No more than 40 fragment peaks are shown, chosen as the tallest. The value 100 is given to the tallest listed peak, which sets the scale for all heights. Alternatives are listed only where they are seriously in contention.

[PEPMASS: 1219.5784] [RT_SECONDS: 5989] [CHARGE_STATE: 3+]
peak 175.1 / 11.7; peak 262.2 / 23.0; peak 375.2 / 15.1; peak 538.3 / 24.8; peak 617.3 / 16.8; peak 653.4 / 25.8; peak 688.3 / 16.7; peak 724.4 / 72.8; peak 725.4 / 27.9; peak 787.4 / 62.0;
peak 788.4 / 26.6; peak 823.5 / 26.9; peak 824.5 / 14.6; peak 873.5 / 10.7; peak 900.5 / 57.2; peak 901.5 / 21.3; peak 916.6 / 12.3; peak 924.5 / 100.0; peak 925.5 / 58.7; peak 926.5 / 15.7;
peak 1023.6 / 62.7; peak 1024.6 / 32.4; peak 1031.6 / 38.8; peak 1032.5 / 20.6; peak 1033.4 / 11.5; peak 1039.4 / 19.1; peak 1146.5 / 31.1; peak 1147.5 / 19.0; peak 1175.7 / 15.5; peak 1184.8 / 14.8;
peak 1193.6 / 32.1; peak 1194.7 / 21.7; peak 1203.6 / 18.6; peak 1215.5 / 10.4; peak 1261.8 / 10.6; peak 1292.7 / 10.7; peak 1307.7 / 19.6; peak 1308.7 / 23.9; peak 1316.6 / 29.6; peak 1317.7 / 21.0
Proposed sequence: RTDEDAVLMDGLTESDTASVNENGLVTVADYISR
ID confidence: firm, 99%
Molecular formula: C151H246N42O61S
Calculated monoisotopic mass: 3655.7159 Da
Error: -0.7 ppm
Intensity explained: 83%
Protein's organism: Mus musculus
Peak labels: 175.1 y1, 262.2 y2, 375.2 y3, 538.3 y4, 653.4 y5, 724.4 y6, 823.5 y7, 924.5 y8, 1023.6 y9, 1193.6 y11, 1307.7 y12, 617.3 b5, 688.3 b6, 787.4 b7, 900.5 b8, 1031.6 b9, 1146.5 b10, 1203.6 b11, 1316.6 b12, 1175.7 b22^2, 916.6 b17-H2O^2, 1308.7 b25-H2O^2, 725.4 y6 13C, 788.4 b7 13C, 824.5 y7 13C, 901.5 b8 13C, 1024.6 y9 13C, 1032.5 b9 13C, 1147.5 b10 13C, 1194.7 y11 13C

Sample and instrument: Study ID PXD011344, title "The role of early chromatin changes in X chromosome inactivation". Sample: Mus musculus. Recorded for this sample: strain: TX1072 female embryonic stem cell line or derived clone; material: embryonic stem cell nuclear extract; extract: anti-FLAG immunoprecipitation, on-bead digest. The digest was prepared with trypsin. Acquisition: HCD on Orbitrap Fusion. Fragment masses are of low resolution, good to about 0.5 m/z.